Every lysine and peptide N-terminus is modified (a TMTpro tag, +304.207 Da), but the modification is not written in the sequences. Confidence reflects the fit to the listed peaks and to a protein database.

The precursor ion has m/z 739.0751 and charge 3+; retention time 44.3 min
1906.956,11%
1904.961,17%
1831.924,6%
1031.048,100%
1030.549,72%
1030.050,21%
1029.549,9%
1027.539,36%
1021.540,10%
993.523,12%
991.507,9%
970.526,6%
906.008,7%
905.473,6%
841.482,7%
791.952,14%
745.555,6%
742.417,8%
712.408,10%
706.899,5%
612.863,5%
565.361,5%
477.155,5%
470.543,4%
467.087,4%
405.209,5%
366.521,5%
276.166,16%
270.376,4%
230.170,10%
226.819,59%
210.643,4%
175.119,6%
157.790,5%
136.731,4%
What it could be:
1. TEQEKTSAVVEETR (confidence 0.99)
Formula: C81[13C]14H161N21[15N]4O34
Monoisotopic mass: 2214.1989 Da
Mass error: +2.1 ppm
Matched intensity: 20%
Cleavages seen: 10 of 13
Measured neutral mass: 2214.203 Da
Stretches of unproven order: E2-E4, T6-S7
Assigned peaks: 175.12 -> y(1); 276.17 -> y(2); 405.21 -> y(3); 612.86 -> b(5)(2+); 706.90 -> b(7)(2+); 712.41 -> y(10)(2+); 742.42 -> b(8)(2+); 791.95 -> b(9)(2+); 841.48 -> b(10)(2+); 905.47 -> y(13)(2+); 906.01 -> b(11)(2+); 970.53 -> b(12)(2+); 991.51 -> y(9)

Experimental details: The protease here was trypsin. Note that the instrument was Orbitrap Fusion Lumos.